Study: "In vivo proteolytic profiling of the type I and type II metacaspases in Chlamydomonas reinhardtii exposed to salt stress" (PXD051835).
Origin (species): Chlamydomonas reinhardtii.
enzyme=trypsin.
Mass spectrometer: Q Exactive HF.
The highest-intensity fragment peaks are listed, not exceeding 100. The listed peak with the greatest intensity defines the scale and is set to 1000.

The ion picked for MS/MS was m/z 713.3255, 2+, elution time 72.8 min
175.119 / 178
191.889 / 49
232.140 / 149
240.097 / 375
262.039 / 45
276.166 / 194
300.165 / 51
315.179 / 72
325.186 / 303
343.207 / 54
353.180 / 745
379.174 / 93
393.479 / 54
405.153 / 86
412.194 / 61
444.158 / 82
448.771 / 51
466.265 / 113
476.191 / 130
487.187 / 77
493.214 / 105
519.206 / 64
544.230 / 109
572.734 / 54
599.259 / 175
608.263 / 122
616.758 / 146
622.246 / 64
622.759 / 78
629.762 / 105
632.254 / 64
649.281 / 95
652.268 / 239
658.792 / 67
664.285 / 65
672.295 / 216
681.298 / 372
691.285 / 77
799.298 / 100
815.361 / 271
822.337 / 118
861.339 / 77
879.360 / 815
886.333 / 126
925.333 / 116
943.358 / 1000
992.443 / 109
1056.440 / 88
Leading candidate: QQLLGSM[Oxidation]NM[Oxidation]DTR
Confidence: very high, 99%
Other contenders: none
Formula: C55H96N18O22S2 | Calculated mass: 1424.6388 Da | Precursor error: -1.6 ppm | Cleavages seen: 7 of 11 | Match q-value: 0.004 | Measured neutral mass: 1424.636 Da | Residues the ladder does not order: Q1-L3, N8-D10
What each peak is: 175.119: y1; 276.166: y2; 652.268: y5; 799.298: y6; 886.333: y7; 943.358: y8; 1056.440: y9; 822.337: y7-CH4SO; 879.360: y8-CH4SO; 992.443: y9-CH4SO; 240.097: b2-NH3; 353.180: b3-NH3; 466.265: b4-NH3